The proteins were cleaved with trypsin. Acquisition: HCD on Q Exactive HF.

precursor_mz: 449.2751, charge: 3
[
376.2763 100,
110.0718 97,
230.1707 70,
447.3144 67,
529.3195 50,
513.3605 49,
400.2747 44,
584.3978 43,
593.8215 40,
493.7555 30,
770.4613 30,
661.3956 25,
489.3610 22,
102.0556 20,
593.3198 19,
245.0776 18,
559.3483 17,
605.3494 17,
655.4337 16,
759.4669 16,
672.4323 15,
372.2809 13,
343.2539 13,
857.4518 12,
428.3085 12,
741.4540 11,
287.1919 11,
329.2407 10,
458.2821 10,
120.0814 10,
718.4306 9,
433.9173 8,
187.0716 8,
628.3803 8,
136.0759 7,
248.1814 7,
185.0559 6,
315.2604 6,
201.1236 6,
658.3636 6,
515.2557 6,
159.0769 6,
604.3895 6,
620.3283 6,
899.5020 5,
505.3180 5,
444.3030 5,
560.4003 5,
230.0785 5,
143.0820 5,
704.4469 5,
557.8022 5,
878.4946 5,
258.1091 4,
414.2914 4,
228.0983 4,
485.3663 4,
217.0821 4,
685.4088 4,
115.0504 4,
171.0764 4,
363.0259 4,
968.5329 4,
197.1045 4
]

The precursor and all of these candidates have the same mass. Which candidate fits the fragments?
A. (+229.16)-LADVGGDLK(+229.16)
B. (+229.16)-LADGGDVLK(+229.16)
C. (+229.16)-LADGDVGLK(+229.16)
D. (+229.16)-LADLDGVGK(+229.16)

The peptide is (+229.16)-LADVGGDLK(+229.16) (A). b and y ions matched in the spectrum: 10 for A, 6 for B, 6 for C and 4 for D.

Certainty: near certain, 99%
Peak identities: y1 (376.2763), intact tag (230.1707), b3 (529.3195), y2 (489.3610), b1 (343.2539), b7 (857.4518), y5 (718.4306), b4 (628.3803), a1 (315.2604), y3 (604.3895), internal GGD (230.0785), b2 (414.2914), b5 (685.4088)